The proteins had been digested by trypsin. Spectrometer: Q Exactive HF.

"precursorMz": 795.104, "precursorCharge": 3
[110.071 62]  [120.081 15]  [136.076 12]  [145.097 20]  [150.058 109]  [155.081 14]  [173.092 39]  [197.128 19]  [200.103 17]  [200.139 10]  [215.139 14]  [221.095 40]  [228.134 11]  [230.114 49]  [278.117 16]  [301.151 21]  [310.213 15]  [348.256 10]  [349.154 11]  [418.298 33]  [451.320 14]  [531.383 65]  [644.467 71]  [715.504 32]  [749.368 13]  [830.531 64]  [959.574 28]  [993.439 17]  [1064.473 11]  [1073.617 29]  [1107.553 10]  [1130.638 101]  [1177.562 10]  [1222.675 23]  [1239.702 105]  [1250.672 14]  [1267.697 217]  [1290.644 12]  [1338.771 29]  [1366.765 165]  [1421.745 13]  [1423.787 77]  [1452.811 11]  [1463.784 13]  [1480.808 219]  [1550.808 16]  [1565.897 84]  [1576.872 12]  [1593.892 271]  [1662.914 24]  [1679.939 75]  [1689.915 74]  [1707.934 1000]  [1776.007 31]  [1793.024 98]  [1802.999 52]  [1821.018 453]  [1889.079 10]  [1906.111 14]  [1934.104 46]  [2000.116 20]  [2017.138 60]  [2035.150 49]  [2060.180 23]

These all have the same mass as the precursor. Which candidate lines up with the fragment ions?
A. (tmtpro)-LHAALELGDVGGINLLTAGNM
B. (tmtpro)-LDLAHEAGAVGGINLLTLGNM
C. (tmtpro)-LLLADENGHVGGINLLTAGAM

(tmtpro)-LLLADENGHVGGINLLTAGAM, labeled C. Matched b and y ions by option: 2 for A, 2 for B and 21 for C.

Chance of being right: 99%
Annotation: {"110.071": "immonium H", "145.097": "int TA-CO", "150.058": "y1", "155.081": "int TA-H2O", "173.092": "int TA", "197.128": "int LT-H2O", "200.103": "int AGA", "200.139": "int IN-CO", "215.139": "int LT", "221.095": "y2", "228.134": "int IN", "230.114": "int TAG", "278.117": "y3", "301.151": "int TAGA", "349.154": "y4", "418.298": "b1", "531.383": "b2", "644.467": "b3", "715.504": "b4", "830.531": "b5", "959.574": "b6", "1073.617": "b7", "1130.638": "b8", "1239.702": "a9", "1250.672": "b9-NH3", "1267.697": "b9", "1338.771": "a10", "1366.765": "b10", "1423.787": "b11", "1452.811": "a12", "1463.784": "b12-NH3", "1480.808": "b12", "1565.897": "a13", "1576.872": "b13-NH3", "1593.892": "b13", "1679.939": "a14", "1689.915": "b14-H2O", "1707.934": "b14", "1793.024": "a15", "1802.999": "b15-H2O", "1821.018": "b15", "1906.111": "a16", "1934.104": "b16", "2017.138": "b17-H2O", "2035.150": "b17"}